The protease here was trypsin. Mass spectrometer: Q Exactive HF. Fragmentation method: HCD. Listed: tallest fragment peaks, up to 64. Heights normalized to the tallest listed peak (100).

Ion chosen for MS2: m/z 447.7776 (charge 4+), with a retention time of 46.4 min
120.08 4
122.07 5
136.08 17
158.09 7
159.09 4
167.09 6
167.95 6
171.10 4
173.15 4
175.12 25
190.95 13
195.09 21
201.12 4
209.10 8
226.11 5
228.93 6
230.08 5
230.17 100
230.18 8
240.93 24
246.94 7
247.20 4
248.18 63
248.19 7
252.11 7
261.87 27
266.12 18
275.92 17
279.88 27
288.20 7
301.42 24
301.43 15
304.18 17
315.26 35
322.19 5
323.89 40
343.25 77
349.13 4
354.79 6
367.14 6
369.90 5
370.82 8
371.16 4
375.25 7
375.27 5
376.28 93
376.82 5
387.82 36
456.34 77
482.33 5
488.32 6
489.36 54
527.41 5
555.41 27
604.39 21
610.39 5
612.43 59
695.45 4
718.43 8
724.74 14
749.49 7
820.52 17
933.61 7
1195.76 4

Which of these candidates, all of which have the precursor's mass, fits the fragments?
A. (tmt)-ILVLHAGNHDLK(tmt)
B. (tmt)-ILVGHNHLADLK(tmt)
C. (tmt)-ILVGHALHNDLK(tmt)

(C)
b and y ions with a match: 7 for A, 9 for B and 12 for C.

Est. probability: 99%
Identified fragments:
* 230.17 = whole tag
* 376.28 = y1+
* 456.34 = b2+
* 343.25 = b1+
* 612.43 = b4+
* 489.36 = y2+
* 315.26 = a1+
* 555.41 = b3+
* 604.39 = y3+
* 195.09 = int GH
* 266.12 = int GHA
* 820.52 = b6+
* 718.43 = y4+
* 209.10 = int HA
* 252.11 = int HN
* 933.61 = b7+
* 375.25 = b5++
* 749.49 = b5+
* 367.14 = int HND
* 167.09 = int GH-CO
* 322.19 = int HAL
* 527.41 = a3+
* 230.08 = int ND